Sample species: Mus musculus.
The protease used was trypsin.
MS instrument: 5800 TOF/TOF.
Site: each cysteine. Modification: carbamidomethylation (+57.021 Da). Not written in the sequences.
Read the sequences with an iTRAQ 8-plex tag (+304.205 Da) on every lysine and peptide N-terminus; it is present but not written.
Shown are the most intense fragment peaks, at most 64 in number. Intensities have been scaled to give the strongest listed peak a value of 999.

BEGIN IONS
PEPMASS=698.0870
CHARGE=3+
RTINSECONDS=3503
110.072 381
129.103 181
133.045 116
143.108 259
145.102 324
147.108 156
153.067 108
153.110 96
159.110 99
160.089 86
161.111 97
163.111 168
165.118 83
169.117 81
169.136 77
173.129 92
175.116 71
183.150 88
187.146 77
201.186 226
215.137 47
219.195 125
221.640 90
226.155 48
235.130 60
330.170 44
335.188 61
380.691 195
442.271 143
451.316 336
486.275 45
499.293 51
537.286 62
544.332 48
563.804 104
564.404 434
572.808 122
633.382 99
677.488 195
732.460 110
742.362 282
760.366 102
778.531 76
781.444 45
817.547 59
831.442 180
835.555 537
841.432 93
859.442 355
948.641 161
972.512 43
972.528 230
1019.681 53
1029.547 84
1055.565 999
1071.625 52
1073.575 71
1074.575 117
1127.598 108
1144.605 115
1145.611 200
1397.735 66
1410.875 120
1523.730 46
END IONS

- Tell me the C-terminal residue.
  K, that is, lysine.

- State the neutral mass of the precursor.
  It is 2091.239 Da, since (m/z − 1.00728) × 3 gives that value.

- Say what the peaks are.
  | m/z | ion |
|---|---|
| 451.316 | y1 |
| 564.404 | y2 |
| 677.488 | y3 |
| 778.531 | y4 |
| 835.555 | y5 |
| 948.641 | y6 |
| 1019.681 | y7 |
| 442.271 | b1 |
| 221.640 | b1^2+ |
| 499.293 | b2 |
| 330.170 | b3^2+ |
| 760.366 | b4 |
| 380.691 | b4^2+ |
| 859.442 | b5 |
| 972.528 | b6 |
| 1073.575 | b7 |
| 537.286 | b7^2+ |
| 1144.605 | b8 |
| 572.808 | b8^2+ |
| 817.547 | y5-18 |
| 742.362 | b4-18 |
| 841.432 | b5-18 |
| 1055.565 | b7-18 |
| 563.804 | b8-18^2+ |
| 1397.735 | b11-18 |
| 831.442 | a5 |
| 110.072 | Imm-H |
| 133.045 | Imm-C(cam) |

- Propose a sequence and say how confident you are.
  - HGCTVLTALGTILK (confidence 99%)